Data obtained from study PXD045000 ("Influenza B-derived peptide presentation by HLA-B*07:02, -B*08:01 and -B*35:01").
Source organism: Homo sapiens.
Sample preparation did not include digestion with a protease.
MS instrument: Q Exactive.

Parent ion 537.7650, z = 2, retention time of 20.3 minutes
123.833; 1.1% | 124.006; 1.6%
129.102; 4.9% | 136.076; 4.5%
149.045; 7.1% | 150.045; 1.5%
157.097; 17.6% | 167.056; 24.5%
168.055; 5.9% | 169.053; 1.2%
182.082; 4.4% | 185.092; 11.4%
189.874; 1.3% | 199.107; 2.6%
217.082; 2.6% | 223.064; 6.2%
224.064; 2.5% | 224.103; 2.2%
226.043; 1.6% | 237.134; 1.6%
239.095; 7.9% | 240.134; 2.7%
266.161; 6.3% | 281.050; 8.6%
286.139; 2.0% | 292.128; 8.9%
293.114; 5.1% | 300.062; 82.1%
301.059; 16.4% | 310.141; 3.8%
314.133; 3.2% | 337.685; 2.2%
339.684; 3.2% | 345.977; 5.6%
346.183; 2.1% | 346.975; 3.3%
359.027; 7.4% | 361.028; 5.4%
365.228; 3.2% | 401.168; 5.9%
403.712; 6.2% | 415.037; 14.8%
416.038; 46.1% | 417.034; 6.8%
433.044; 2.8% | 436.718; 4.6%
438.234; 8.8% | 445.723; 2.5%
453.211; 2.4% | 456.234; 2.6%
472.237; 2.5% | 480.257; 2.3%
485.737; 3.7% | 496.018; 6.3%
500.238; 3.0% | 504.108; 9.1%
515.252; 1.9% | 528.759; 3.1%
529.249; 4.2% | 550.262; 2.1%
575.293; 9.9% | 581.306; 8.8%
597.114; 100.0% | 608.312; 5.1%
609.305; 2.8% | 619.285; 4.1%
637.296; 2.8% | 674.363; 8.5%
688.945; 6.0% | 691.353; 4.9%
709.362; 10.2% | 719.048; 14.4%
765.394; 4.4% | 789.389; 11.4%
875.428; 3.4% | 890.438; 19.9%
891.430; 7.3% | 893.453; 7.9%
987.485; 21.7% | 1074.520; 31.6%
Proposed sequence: SPTDVHKQY
Match probability: 99%
Lower-ranked matches: none found
Modifications: none; Monoisotopic mass: 1073.5142 Da; Bonds covered: 8 of 8; From protein: Nuclear factor NF-kappa-B p100 subunit (NFKB2, Q00653); Location: 277-285; Taxon: Homo sapiens; Precursor neutral mass: 1073.515 Da
Annotated peaks:
182.082,y1
310.141,y2
438.234,y3
575.293,y4
674.363,y5
337.685,y5^2+
789.389,y6
890.438,y7
445.723,y7^2+
987.485,y8
185.092,b2
286.139,b3
401.168,b4
500.238,b5
637.296,b6
765.394,b7
893.453,b8
292.128,y2-18
293.114,y2-17
436.718,y7-18^2+
485.737,y8-17^2+
619.285,b6-18
875.428,b8-18
157.097,a2
472.237,a5
609.305,a6
528.759,p-18^2+
529.249,p-17^2+
1074.520,p
314.133,PTD internal
365.228,VHK internal
453.211,TDVH internal
480.257,DVHK internal
550.262,PTDVH internal
136.076,imm(Y)